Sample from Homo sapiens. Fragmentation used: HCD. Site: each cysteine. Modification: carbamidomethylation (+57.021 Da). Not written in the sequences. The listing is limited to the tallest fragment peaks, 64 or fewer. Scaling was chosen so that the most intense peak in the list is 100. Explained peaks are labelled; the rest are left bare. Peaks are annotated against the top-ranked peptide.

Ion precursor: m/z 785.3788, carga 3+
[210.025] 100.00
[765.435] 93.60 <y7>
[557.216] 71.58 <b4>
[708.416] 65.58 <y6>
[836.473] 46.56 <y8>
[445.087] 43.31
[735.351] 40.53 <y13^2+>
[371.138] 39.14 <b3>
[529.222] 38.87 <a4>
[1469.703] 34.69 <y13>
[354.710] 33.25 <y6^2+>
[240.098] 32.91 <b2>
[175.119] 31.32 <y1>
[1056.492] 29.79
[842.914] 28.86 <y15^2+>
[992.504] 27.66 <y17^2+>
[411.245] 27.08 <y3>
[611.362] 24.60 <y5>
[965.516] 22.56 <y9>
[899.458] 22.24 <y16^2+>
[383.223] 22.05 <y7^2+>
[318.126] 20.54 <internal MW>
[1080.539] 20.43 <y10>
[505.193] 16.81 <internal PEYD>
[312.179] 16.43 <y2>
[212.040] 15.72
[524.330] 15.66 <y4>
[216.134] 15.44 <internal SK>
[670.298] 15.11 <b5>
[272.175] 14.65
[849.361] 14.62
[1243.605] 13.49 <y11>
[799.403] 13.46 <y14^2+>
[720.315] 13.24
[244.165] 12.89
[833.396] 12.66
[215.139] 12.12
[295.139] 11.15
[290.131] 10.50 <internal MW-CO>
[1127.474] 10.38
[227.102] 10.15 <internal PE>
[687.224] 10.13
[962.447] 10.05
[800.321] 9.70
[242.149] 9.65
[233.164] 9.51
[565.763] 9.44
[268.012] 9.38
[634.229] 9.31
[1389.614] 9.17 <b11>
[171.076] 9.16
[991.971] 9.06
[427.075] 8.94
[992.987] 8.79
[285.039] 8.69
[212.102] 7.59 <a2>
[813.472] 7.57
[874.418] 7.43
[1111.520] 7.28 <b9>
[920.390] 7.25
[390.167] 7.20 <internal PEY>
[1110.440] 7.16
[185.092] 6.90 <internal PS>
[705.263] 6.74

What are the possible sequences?
1. [Gln->pyro-Glu]-QQMWISKPEYDEAGPSIVHR	confident, 99%

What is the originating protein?
Actin, gamma-enteric smooth muscle (ACTG2, P63267), residues 354 to 373.

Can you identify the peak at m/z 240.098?
The m/z 240.098 peak is b2, meaning the first 2 residues (QQ), charge 1+.

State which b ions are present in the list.
b2, b3, b4, b5, b9 and b11.

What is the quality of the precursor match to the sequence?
-0.7 ppm, based on a calculated m/z of 785.3793.